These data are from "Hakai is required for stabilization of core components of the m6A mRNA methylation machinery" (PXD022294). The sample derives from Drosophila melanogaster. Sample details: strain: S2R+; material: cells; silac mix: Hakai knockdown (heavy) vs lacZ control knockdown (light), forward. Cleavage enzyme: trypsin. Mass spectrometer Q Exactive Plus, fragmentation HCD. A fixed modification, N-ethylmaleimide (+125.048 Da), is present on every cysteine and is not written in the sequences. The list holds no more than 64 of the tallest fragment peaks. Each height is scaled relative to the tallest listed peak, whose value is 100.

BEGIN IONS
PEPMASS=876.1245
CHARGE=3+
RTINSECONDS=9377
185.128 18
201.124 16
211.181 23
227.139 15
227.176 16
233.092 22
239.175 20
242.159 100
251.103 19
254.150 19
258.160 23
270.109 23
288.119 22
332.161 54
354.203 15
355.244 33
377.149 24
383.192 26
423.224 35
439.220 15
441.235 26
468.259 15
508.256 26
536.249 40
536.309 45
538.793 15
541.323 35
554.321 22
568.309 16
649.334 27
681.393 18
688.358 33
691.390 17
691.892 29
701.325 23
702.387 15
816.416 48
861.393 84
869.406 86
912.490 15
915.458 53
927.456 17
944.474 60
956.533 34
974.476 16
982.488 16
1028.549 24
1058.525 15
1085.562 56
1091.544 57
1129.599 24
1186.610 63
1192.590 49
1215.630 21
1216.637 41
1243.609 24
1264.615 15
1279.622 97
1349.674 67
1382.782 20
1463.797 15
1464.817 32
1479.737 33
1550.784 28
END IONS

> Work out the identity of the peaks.
233.092 = b2-H2O, 242.159 = y2, 251.103 = b2, 332.161 = b3-H2O, 355.244 = y3, 508.256 = a4, 536.249 = b4, 541.323 = y4, 649.334 = b5, 688.358 = y5, 816.416 = y6, 927.456 = y7-NH3, 944.474 = y7, 1091.544 = y8, 1129.599 = b11-H2O, 1192.590 = y9, 1215.630 = y10-CH4SO, 1216.637 = b12-H2O, 1279.622 = y10, 1479.737 = y12, 1550.784 = y13

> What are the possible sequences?
YSVWIGGSILASLSTFQQM[Oxidation]WISK[Label:13C(6)15N(2)] (confidence 0.98)